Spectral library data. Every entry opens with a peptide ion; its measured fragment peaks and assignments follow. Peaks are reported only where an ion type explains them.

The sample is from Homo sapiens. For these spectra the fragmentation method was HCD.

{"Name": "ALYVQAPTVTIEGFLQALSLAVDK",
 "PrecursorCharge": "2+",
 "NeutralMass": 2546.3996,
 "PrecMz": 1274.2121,
 "mz_values": [136.08,157.13,185.13,200.10,228.13,235.14,262.14,263.14,299.17,348.19,361.21,391.20,419.27,432.25,447.26,462.24,545.33,575.32,618.36,628.34,629.34,632.36,646.36,745.45,816.49,925.51,943.53,944.54,951.53,952.04,1042.57,1057.63,1261.72,1390.77,1503.85,1604.90,1902.07],
 "intensity_values": [55.7,7.4,19.4,9.2,9.0,20.3,13.0,18.0,16.7,100.0,14.9,26.7,15.1,30.2,35.7,22.0,10.9,22.0,19.5,7.4,15.3,32.8,83.1,20.7,21.1,10.9,12.9,22.6,8.2,14.6,7.0,16.7,31.3,33.0,17.1,43.4,77.8],
 "ann": ["immonium Y","a2","b2","internal QA","internal VQ","internal YV-CO","y2","internal YV","internal VQA","b3","y3","internal YVQ","a4","y4","b4","internal YVQA","y5","b5","a6","b6-H2O","b6-NH3","y6","b6","y7","y8","b9-H2O","b9","y9","y18++","y18++ isotope","y20-NH3++","y10","y12","y13","y14","y15","y18"]}
Posterior probability: 0.99